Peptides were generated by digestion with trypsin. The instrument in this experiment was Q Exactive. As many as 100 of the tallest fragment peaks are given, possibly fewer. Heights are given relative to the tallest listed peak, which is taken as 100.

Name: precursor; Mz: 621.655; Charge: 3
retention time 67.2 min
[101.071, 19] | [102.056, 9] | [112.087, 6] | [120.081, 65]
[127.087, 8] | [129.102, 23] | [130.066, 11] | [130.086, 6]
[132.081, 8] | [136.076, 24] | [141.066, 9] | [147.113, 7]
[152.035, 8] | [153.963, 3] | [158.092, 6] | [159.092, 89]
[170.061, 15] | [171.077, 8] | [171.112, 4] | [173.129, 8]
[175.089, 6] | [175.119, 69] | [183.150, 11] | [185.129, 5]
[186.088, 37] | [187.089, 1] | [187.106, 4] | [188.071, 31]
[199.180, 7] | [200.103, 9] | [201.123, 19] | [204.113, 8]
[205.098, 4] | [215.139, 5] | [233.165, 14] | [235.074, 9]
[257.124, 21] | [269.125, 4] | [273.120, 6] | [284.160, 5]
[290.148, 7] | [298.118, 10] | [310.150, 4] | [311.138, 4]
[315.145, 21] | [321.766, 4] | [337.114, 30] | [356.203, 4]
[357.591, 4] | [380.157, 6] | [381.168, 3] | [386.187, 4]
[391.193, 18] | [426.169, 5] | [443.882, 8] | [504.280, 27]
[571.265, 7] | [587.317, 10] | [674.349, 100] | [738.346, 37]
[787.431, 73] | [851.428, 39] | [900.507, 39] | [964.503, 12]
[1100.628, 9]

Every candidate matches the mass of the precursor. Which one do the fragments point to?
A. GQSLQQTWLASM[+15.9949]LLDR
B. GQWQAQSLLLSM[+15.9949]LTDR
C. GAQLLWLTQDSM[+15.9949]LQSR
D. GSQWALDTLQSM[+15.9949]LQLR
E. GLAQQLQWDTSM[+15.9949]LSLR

B, namely GQWQAQSLLLSM[+15.9949]LTDR. Matches among the b and y ions: 4 for A, 9 for B, 2 for C, 2 for D and 2 for E.

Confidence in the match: almost certain, 99%
Fragment ions:
101.071	imm. Q
112.087	imm. R-NH3
158.092	a2
159.092	imm. W
175.119	y1
186.088	b2
187.089	b2 13C
273.120	y2-NH3
290.148	y2
391.193	y3
504.280	y4
571.265	b5
587.317	y5-CH4SO
674.349	y6-CH4SO
738.346	y6
787.431	y7-CH4SO
851.428	y7
964.503	y8
1100.628	y10-CH4SO